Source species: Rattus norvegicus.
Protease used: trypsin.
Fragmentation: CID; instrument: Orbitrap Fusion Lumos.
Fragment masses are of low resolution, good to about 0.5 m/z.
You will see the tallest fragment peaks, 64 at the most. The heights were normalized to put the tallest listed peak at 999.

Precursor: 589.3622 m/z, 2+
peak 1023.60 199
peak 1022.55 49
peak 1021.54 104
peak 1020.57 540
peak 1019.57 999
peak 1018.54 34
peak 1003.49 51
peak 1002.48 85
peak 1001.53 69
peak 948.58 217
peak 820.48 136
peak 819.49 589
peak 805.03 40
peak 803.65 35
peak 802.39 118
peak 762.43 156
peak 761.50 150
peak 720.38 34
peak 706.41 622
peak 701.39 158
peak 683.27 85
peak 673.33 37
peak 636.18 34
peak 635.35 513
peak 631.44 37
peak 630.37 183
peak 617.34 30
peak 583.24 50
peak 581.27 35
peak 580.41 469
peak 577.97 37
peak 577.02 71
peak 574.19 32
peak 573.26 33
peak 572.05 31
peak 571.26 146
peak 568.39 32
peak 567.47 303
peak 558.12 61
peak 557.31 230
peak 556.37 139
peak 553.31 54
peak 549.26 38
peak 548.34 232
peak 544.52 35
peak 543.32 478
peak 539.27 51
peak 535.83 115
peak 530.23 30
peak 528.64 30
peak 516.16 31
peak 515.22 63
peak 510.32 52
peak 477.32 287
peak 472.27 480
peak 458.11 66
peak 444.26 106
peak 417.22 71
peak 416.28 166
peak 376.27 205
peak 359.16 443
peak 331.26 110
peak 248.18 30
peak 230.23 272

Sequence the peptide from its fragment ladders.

With a charge of 2+, the precursor at m/z 589.3622 amounts to 1176.710 Da as a neutral molecule.

y ladder, starting at 19.018 for water plus a proton, read from the C-terminus:
y1 376.27: +357.25 = K(+229.16)
y2 477.32: +101.05 = T
y3 548.34: +71.02 = A
y4 635.35: +87.01 = S
y5 706.41: +71.06 = A
y6 819.49: +113.08 = L/I
What remains between the final y ion and the whole peptide (MH+)? 358.23 = E with the terminal +229.16

b series, N-terminal end first, starting from the mass of a proton (1.007):
b1 359.16: +358.15 = E with the terminal +229.16
b2 472.27: +113.11 = L/I
b3 543.32: +71.05 = A
b4 630.37: +87.05 = S
b5 701.39: +71.02 = A
b6 802.39: +101.00 = T
(MH+ - H2O) less the final b ion: 357.32 = K(+229.16)

Match = [TMT6plex]-ELASATK[TMT6plex], mass (calc.) = 1176.712 Da. The steps do not tell L from I, so the letters chosen there are not shown by the ladders.

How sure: near certain
Fragment ions: 706.41 is y5, 819.49 is y6, 635.35 is y4, 472.27 is b2, 543.32 is b3, 580.41 is parent-H2O++, 359.16 is b1, 477.32 is y2, 548.34 is y3, 376.27 is y1, 630.37 is b4, 701.39 is b5, 820.48 is y6 iso1, 802.39 is b6, 331.26 is a1, 444.26 is a2, 549.26 is y3 iso1, 631.44 is b4 iso1, 544.52 is b3 iso1, 636.18 is y4 iso1, 617.34 is y4-H2O